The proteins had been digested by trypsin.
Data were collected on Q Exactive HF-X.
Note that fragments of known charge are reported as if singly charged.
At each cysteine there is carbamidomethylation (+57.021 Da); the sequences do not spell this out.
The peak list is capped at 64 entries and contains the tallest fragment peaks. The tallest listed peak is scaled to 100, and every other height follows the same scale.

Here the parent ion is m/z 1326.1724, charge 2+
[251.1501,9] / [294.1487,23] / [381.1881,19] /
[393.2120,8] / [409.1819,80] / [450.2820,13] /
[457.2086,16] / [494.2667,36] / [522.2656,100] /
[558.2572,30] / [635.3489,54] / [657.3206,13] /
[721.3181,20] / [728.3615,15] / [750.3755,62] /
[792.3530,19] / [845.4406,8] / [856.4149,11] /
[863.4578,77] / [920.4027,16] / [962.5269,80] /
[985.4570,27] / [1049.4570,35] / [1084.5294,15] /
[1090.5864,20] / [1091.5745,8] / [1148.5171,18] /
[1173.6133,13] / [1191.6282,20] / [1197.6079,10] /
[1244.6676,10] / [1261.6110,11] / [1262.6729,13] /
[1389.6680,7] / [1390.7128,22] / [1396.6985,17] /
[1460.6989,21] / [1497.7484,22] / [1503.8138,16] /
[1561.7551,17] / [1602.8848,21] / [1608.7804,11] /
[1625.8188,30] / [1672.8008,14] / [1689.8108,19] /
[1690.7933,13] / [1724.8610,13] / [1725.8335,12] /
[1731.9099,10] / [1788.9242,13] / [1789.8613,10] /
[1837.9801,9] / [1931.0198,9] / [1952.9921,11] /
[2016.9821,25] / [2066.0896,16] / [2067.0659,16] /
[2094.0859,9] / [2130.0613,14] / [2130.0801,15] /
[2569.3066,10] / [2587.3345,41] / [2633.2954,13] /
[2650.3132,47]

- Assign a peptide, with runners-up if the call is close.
  N[Deamidated]GVHIIDLVQTAQLVEQAYTYM[Oxidation]K
Estimated confidence: 98%

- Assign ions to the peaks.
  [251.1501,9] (int HI) / [294.1487,23] (y2) / [381.1881,19] (a4) /
[393.2120,8] (y3-CH4SO) / [409.1819,80] (b4) / [450.2820,13] (?) /
[457.2086,16] (y3) / [494.2667,36] (a5) / [522.2656,100] (b5) /
[558.2572,30] (y4) / [635.3489,54] (b6) / [657.3206,13] (y5-CH4SO) /
[721.3181,20] (y5) / [728.3615,15] (y6-CH4SO) / [750.3755,62] (b7) /
[792.3530,19] (y6) / [845.4406,8] (b8-H2O) / [856.4149,11] (y7-CH4SO) /
[863.4578,77] (b8) / [920.4027,16] (y7) / [962.5269,80] (b9) /
[985.4570,27] (y8-CH4SO) / [1049.4570,35] (y8) / [1084.5294,15] (y9-CH4SO) /
[1090.5864,20] (b10) / [1091.5745,8] (?) / [1148.5171,18] (y9) /
[1173.6133,13] (b11-H2O) / [1191.6282,20] (b11) / [1197.6079,10] (y10-CH4SO) /
[1244.6676,10] (b12-H2O) / [1261.6110,11] (y10) / [1262.6729,13] (b12) /
[1389.6680,7] (y11) / [1390.7128,22] (b13) / [1396.6985,17] (y12-CH4SO) /
[1460.6989,21] (y12) / [1497.7484,22] (y13-CH4SO) / [1503.8138,16] (b14) /
[1561.7551,17] (y13) / [1602.8848,21] (b15) / [1608.7804,11] (?) /
[1625.8188,30] (y14-CH4SO) / [1672.8008,14] (y14-NH3) / [1689.8108,19] (y14) /
[1690.7933,13] (?) / [1724.8610,13] (?) / [1725.8335,12] (?) /
[1731.9099,10] (b16) / [1788.9242,13] (?) / [1789.8613,10] (?) /
[1837.9801,9] (?) / [1931.0198,9] (b18) / [1952.9921,11] (y17-CH4SO) /
[2016.9821,25] (y17) / [2066.0896,16] (a19) / [2067.0659,16] (?) /
[2094.0859,9] (b19) / [2130.0613,14] (?) / [2130.0801,15] (y18) /
[2569.3066,10] (?) / [2587.3345,41] (?) / [2633.2954,13] (?) /
[2650.3132,47] (?)

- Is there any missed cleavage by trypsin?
  None.